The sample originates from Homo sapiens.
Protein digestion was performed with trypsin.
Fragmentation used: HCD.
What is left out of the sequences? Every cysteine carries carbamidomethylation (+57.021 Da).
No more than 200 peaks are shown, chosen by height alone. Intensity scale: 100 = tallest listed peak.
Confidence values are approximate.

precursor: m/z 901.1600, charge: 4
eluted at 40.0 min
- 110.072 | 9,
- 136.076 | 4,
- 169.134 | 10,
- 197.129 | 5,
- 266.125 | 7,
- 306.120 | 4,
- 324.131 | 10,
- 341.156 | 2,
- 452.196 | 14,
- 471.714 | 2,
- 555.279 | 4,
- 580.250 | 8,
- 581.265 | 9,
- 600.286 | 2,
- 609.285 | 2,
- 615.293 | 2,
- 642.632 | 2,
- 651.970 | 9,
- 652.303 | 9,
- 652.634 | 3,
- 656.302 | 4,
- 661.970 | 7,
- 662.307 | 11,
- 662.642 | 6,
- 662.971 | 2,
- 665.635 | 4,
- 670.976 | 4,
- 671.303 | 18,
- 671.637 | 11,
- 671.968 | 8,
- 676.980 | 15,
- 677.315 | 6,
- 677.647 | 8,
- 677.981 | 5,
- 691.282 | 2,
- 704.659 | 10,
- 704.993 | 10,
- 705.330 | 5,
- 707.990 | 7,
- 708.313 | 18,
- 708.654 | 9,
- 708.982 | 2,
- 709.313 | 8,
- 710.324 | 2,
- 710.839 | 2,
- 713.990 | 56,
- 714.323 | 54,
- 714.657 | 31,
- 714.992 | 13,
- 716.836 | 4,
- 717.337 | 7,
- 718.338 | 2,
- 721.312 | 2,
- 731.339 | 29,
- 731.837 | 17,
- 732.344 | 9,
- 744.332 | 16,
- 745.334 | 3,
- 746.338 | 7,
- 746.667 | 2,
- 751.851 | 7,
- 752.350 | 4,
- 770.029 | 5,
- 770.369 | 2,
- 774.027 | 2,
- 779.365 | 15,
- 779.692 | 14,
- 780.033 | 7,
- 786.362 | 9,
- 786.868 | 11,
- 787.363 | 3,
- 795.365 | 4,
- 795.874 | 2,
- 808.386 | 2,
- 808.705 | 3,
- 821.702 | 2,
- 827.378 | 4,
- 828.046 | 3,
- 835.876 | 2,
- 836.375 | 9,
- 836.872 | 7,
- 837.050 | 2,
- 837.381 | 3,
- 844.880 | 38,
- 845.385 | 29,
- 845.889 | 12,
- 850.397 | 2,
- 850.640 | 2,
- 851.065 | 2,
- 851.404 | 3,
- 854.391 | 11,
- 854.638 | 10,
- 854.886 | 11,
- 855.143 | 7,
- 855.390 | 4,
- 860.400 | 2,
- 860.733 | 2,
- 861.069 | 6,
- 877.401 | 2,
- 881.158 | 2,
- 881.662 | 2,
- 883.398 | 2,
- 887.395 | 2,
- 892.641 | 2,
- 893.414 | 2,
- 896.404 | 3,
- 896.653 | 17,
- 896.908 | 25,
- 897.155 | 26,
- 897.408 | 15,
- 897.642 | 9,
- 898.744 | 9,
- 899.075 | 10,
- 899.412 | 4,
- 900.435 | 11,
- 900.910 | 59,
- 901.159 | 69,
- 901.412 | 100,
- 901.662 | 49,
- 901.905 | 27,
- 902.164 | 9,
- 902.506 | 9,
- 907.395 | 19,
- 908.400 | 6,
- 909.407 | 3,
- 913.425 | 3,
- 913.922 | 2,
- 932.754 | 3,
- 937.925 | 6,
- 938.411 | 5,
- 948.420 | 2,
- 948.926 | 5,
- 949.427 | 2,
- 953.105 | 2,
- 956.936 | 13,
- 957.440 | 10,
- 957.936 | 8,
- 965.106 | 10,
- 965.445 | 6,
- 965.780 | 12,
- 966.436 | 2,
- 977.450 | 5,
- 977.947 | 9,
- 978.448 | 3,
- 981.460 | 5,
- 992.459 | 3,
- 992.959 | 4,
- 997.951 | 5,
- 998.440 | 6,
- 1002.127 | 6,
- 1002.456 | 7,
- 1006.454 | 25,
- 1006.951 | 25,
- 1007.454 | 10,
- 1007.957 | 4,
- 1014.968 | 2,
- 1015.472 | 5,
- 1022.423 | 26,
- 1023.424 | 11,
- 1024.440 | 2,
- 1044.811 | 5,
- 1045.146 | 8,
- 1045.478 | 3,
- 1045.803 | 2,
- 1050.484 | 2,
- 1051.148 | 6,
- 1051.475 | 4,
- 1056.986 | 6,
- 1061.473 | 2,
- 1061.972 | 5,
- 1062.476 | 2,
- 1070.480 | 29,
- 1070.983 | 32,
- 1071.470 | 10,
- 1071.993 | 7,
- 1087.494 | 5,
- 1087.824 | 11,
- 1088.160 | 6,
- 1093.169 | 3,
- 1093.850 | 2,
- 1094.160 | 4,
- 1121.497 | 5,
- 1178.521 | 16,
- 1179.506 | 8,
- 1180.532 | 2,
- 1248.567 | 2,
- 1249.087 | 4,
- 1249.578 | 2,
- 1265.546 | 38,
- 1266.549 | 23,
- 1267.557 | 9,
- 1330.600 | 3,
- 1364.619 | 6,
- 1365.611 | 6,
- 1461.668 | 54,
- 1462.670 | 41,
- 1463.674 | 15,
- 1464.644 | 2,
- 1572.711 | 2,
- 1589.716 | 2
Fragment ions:
- 581.265: y5
- 744.332: y6 +Y
- 907.395: y7 +Y
- 1022.423: y8 +D
- 1121.497: y9 +V
- 1178.521: y10 +G
- 1265.546: y11 +S
- 1364.619: y12 +V
- 1461.668: y13 +P
- 731.339: y13++
- 1589.716: y14 +Q
- 795.365: y14++
- 956.936: y16++ +WH
- 1248.567: y22++
- 932.754: y24+++ +HY
- 965.106: y25+++ +P
- 1093.169: y28+++ +QQQ
- 854.391: y29++++ +H
- 324.131: b3 +ADH
- 452.196: b4 +Q
- 580.250: b5 +Q
- 708.313: b6 +Q
- 471.714: b8++ +PH
- 844.880: b15++
- 937.925: b16++ +W
- 1006.454: b17++ +H
- 671.303: b17+++
- 1070.480: b18++ +Q
- 713.990: b18+++
- 746.338: b19+++ +P
- 779.365: b20+++ +V
- 808.386: b21+++ +S
- 827.378: b22+++ +G
- 860.400: b23+++ +V
- 898.744: b24+++ +D
- 953.105: b25+++ +Y
- 1050.484: b27+++ +YE
- 1572.711: y14-NH3
- 786.362: y14-H2O++
- 786.868: y14-NH3++
- 948.420: y16-NH3++
- 306.120: b3-H2O
- 691.282: b6-NH3
- 835.876: b15-H2O++
- 836.375: b15-NH3++
- 997.951: b17-NH3++
- 1061.473: b18-H2O++
- 1061.972: b18-NH3++
- 896.404: prec-H2O++++
- 896.653: prec-NH3++++
- 900.910: prec++++
- 169.134: int(PV-CO)
- 197.129: int(PV)
- 266.125: int(HQ)
- 555.279: int(PVSGVD)
- 721.312: int(PGDWHQ)
- 110.072: imm. H
- 136.076: imm. Y
- 671.637: b17+++ M+1
- 671.968: b17+++ M+2
- 709.313: b6 M+1
- 714.323: b18+++ M+1
- 714.657: b18+++ M+2
- 714.992: b18+++ M+3
- 731.837: y13++ M+1
- 732.344: y13++ M+2
- 745.334: y6 M+1
- 746.667: b19+++ M+1
- 787.363: y14-NH3++ M+1
- 836.872: b15-NH3++ M+1
- 837.381: b15-NH3++ M+2
- 845.385: b15++ M+1
- 845.889: b15++ M+2
- 854.638: y29++++ M+1
- 854.886: y29++++ M+2
- 855.143: y29++++ M+3
- 860.733: b23+++ M+1
- 861.069: b23+++ M+2
- 896.908: prec-NH3++++ M+1
- 897.155: prec-NH3++++ M+2
- 897.408: prec-NH3++++ M+3
- 899.075: b24+++ M+1
- 899.412: b24+++ M+2
- 901.159: prec++++ M+1
- 901.412: prec++++ M+2
- 901.662: prec++++ M+3
- 908.400: y7 M+1
- 909.407: y7 M+2
- 948.926: y16-NH3++ M+1
- 949.427: y16-NH3++ M+2
- 957.440: y16++ M+1
- 957.936: y16++ M+2
- 965.445: y25+++ M+1
- 965.780: y25+++ M+2
- 1006.951: b17++ M+1
- 1007.454: b17++ M+2
- 1007.957: b17++ M+3
- 1023.424: y8 M+1
- 1062.476: b18-NH3++ M+1
- 1070.983: b18++ M+1
- 1266.549: y11 M+1
- 1267.557: y11 M+2
- 1365.611: y12 M+1
- 1462.670: y13 M+1
- 1463.674: y13 M+2
Interpretation: ADHQQQPHYASRPGDWHQPVSGVDYYEGGYR as its M+1 isotope
Confidence: 0.90
Calculated mass: 3599.5991 Da; Share of listed intensity explained: 76%; Bond coverage: 21 of 30; Protein match: Protein transport protein Sec16B (SEC16B, Q96JE7); Measured neutral mass: 3600.611 Da (M+1 peak); Residues the ladder does not order: A1-D2, A10-D15, G28-R31